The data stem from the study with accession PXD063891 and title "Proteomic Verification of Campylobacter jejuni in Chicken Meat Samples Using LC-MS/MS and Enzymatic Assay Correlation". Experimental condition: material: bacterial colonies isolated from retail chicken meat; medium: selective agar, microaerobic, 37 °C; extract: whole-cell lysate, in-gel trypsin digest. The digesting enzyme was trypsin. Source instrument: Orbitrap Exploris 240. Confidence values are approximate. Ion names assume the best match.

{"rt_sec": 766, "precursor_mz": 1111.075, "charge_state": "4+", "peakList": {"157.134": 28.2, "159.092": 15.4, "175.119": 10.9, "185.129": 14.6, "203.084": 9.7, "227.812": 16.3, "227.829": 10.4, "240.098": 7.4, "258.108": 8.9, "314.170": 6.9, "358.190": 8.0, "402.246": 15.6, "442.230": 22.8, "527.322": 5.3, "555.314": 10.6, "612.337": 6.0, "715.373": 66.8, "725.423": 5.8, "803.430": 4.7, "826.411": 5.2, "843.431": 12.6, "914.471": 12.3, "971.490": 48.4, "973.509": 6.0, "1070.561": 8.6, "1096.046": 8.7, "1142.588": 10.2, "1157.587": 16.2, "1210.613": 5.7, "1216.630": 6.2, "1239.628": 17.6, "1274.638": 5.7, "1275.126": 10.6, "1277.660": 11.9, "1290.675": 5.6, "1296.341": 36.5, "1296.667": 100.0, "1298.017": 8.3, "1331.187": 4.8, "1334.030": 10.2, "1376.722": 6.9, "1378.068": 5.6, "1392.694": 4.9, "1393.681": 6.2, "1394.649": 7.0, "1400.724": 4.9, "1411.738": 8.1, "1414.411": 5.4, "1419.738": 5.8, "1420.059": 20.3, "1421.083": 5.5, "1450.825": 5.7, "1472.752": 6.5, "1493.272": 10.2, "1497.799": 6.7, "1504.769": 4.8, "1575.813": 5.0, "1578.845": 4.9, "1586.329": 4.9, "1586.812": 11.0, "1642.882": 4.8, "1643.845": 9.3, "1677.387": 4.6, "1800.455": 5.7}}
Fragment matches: a2 at 157.13; imm. W at 159.09; y1 at 175.12; b2 at 185.13; int(EQ-H2O) at 240.10; int(EQ) at 258.11; b3 at 314.17; y6²⁺ at 358.19; y3 at 402.25; b4 at 442.23; a5 at 527.32; b5 at 555.31; b6 at 612.34; y6 at 715.37; b7 at 725.42; y7-NH3 at 826.41; y7 at 843.43; y8 at 914.47; y9 at 971.49; y10 at 1070.56; y19²⁺ at 1096.05; y30³⁺ at 1142.59; y11 at 1157.59; y32³⁺ at 1239.63; y22²⁺ at 1274.64; y34³⁺ at 1296.34; y34³⁺ 13C at 1296.67; y23²⁺ at 1331.19; y35³⁺ at 1334.03; y36³⁺ at 1376.72; b25²⁺ at 1411.74; y37³⁺ at 1419.74; y26²⁺ at 1472.75; b26²⁺ at 1493.27; b13 at 1497.80; b27²⁺ at 1586.33; b29-H2O²⁺ at 1677.39
Interpretation: AIEQIGIYQPLRDPSVIEIDSERAQYWLSVGAQPTDQVR (99%)
Chemical formula: C197H310N54O63; Share of listed intensity explained: 74%; Stretches of unproven order: A1-I2, Y8-Q9, P10-D13, P14-V16, E18-D20, S21-Q25, P34-D36, Q37-V38